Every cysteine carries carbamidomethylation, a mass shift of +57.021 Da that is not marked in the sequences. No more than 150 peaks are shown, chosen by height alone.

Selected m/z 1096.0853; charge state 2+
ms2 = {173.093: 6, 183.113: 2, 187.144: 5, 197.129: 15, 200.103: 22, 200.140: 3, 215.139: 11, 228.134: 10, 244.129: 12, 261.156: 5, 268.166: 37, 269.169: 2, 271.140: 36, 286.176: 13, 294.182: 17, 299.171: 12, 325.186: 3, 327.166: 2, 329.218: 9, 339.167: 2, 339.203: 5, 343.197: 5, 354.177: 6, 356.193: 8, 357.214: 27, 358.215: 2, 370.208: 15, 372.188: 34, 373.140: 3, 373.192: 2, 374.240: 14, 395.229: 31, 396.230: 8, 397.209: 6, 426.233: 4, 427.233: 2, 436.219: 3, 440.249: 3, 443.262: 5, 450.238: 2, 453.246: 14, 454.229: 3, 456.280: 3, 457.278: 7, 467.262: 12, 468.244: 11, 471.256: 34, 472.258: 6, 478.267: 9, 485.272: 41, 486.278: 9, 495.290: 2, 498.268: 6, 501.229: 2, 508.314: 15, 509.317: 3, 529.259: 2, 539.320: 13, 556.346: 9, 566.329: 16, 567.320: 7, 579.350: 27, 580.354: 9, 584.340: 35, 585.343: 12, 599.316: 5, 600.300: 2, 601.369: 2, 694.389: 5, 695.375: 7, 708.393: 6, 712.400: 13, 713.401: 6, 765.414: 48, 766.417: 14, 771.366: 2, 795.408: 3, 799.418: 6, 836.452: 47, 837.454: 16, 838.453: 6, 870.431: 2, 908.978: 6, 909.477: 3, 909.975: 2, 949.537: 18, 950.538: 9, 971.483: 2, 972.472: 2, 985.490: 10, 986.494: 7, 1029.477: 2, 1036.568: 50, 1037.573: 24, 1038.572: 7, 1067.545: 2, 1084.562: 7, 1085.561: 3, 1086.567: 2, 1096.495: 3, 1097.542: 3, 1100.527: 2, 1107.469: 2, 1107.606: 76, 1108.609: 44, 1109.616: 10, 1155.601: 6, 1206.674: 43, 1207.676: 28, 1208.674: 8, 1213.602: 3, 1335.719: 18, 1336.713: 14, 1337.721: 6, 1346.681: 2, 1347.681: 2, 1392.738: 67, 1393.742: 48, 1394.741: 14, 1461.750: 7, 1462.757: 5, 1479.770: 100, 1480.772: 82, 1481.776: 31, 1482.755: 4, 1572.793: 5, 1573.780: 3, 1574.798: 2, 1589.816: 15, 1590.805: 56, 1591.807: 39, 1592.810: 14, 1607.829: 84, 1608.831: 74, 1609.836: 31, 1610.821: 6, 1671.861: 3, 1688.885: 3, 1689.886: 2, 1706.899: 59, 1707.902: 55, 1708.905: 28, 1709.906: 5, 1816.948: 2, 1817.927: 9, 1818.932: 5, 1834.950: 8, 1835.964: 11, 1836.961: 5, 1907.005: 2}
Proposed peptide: ITAAQVQSGEVASLAGEALTFK
Confidence in the match: almost certain, 99%
Modified residues: none
Mass error: +1.3 ppm
From protein: Protein sll1483 (sll1483, P74615)
Residues: 123-144
Protein's organism: Synechocystis sp.
Residues whose order the peaks leave open: I1-T2, F21-K22
Fragment ions: 294.182 (y_2); 395.229 (y_3); 508.314 (y_4); 579.350 (y_5); 708.393 (y_6); 765.414 (y_7); 836.452 (y_8); 949.537 (y_9); 1036.568 (y_10); 1107.606 (y_11); 1206.674 (y_12); 1335.719 (y_13); 1392.738 (y_14); 1479.770 (y_15); 1607.829 (y_16); 1706.899 (y_17); 1834.950 (y_18); 215.139 (b_2); 286.176 (b_3); 357.214 (b_4); 485.272 (b_5); 584.340 (b_6); 712.400 (b_7); 985.490 (b_10); 1084.562 (b_11); 1155.601 (b_12); 1461.750 (y_15-H2O); 1589.816 (y_16-H2O); 1590.805 (y_16-NH3); 795.408 (y_16-H2O^2); 1688.885 (y_17-H2O); 1816.948 (y_18-H2O); 1817.927 (y_18-NH3); 908.978 (y_18-H2O^2); 197.129 (b_2-H2O); 268.166 (b_3-H2O); 339.203 (b_4-H2O); 467.262 (b_5-H2O); 468.244 (b_5-NH3); 566.329 (b_6-H2O); 567.320 (b_6-NH3); 694.389 (b_7-H2O); 695.375 (b_7-NH3); 1067.545 (b_11-NH3); 187.144 (a_2); 329.218 (a_4); 457.278 (a_5); 556.346 (a_6); 173.093 (TA internal); 200.103 (AQ internal); 200.140 (QV-CO internal); 228.134 (QV internal); 244.129 (TAA internal); 271.140 (AAQ internal); 299.171 (AQV internal); 343.197 (ASLA internal); 356.193 (QVQ internal); 370.208 (AAQV internal); 372.188 (TAAQ internal); 427.233 (AQVQ internal); 269.169 (b_3-H2O 13C); 358.215 (b_4 13C); 373.192 (TAAQ internal 13C); 396.230 (y_3 13C); 486.278 (b_5 13C); 509.317 (y_4 13C); 580.354 (y_5 13C); 585.343 (b_6 13C); 713.401 (b_7 13C); 766.417 (y_7 13C); 837.454 (y_8 13C); 838.453 (y_8 13C2); 909.477 (y_18-H2O^2 13C); 909.975 (y_18-H2O^2 13C2); 950.538 (y_9 13C); 986.494 (b_10 13C); 1037.573 (y_10 13C); 1038.572 (y_10 13C2); 1085.561 (b_11 13C); 1086.567 (b_11 13C2); 1108.609 (y_11 13C); 1109.616 (y_11 13C2); 1207.676 (y_12 13C); 1208.674 (y_12 13C2); 1336.713 (y_13 13C); 1337.721 (y_13 13C2); 1393.742 (y_14 13C); 1394.741 (y_14 13C2); 1462.757 (y_15-H2O 13C); 1480.772 (y_15 13C); 1481.776 (y_15 13C2); 1591.807 (y_16-NH3 13C); 1592.810 (y_16-NH3 13C2); 1608.831 (y_16 13C); 1609.836 (y_16 13C2); 1689.886 (y_17-H2O 13C); 1707.902 (y_17 13C); 1708.905 (y_17 13C2); 1709.906 (y_17 13C3); 1818.932 (y_18-NH3 13C); 1835.964 (y_18 13C); 1836.961 (y_18 13C2)

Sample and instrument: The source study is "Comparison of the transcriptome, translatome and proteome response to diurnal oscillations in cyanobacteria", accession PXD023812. Sample origin: Synechocystis sp. PCC 6803 substr. GT-I. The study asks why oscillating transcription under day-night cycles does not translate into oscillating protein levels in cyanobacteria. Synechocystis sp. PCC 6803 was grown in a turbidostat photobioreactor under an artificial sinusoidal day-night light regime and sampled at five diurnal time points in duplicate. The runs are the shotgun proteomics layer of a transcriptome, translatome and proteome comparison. The sample: strain: PCC 6803 substrain GT-I; material: cells; medium: BG-11; setting: turbidostat photobioreactor, artificial day-night light regime, 7% CO2. Proteins were cut into peptides with trypsin. Data were collected with HCD fragmentation on Q Exactive HF.